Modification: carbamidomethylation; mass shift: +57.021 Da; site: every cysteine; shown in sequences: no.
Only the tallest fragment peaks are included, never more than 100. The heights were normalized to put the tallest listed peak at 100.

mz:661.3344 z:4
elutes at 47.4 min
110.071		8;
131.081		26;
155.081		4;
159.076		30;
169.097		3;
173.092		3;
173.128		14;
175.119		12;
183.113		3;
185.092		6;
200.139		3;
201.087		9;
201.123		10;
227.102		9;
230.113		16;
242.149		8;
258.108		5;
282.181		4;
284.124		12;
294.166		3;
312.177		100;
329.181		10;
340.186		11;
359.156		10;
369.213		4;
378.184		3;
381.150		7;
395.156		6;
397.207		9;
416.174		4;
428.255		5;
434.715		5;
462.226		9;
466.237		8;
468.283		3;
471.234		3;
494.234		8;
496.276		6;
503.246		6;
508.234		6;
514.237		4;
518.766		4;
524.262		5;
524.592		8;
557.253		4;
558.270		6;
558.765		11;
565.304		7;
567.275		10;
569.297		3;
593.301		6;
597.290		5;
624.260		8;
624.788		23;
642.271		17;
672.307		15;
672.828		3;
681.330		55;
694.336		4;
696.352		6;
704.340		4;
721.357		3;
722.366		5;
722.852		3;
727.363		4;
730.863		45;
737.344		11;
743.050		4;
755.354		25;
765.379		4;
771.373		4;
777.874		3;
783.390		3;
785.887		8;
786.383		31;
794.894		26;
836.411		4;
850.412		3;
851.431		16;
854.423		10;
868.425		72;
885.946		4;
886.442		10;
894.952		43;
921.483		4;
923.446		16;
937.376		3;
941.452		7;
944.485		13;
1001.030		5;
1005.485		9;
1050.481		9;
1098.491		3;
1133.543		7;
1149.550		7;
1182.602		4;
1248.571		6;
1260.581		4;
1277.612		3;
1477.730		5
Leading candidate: SAAEGPELVSLQVLDQHPVGTSDHR - 99%
Chemical formula: C112H180N34O40 | Error: -0.4 ppm | Residues the ladder does not order: S1-A2, P6-E7, G20-T21, S22-D23
Fragment annotation:
m/z 175.119: y1
m/z 312.177: y2
m/z 514.237: y4
m/z 672.307: y6
m/z 771.373: y7
m/z 868.425: y8
m/z 434.715: y8++
m/z 1005.485: y9
m/z 503.246: y9++
m/z 1133.543: y10
m/z 567.275: y10++
m/z 1248.571: y11
m/z 624.788: y11++
m/z 681.330: y12++
m/z 730.863: y13++
m/z 794.894: y14++
m/z 851.431: y15++
m/z 894.952: y16++
m/z 944.485: y17++
m/z 1001.030: y18++
m/z 743.050: y20+++
m/z 159.076: b2
m/z 230.113: b3
m/z 359.156: b4
m/z 416.174: b5
m/z 642.271: b7
m/z 755.354: b8
m/z 854.423: b9
m/z 941.452: b10
m/z 1182.602: b12
m/z 294.166: y2-H2O
m/z 850.412: y8-H2O
m/z 558.270: y10-H2O++
m/z 558.765: y10-NH3++
m/z 785.887: y14-H2O++
m/z 786.383: y14-NH3++
m/z 885.946: y16-H2O++
m/z 886.442: y16-NH3++
m/z 624.260: b7-H2O
m/z 737.344: b8-H2O
m/z 836.411: b9-H2O
m/z 923.446: b10-H2O
m/z 131.081: a2
m/z 727.363: a8
m/z 155.081: int(GP)
m/z 173.092: int(AE-CO)
m/z 173.128: int(SL-CO)
m/z 183.113: int(SL-H2O)
m/z 201.087: int(AE)
m/z 201.123: int(SL)
m/z 227.102: int(PE)
m/z 242.149: int(LQ)
m/z 258.108: int(AEG)
m/z 284.124: int(EGP)
m/z 329.181: int(SLQ)
m/z 340.186: int(PEL)
m/z 381.150: int(DQH)
m/z 397.207: int(GPEL)
m/z 494.234: int(LDQH)
m/z 557.253: int(PVGTSD)
m/z 110.071: imm. H

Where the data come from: Source species: Homo sapiens. Fragmentation was carried out by HCD.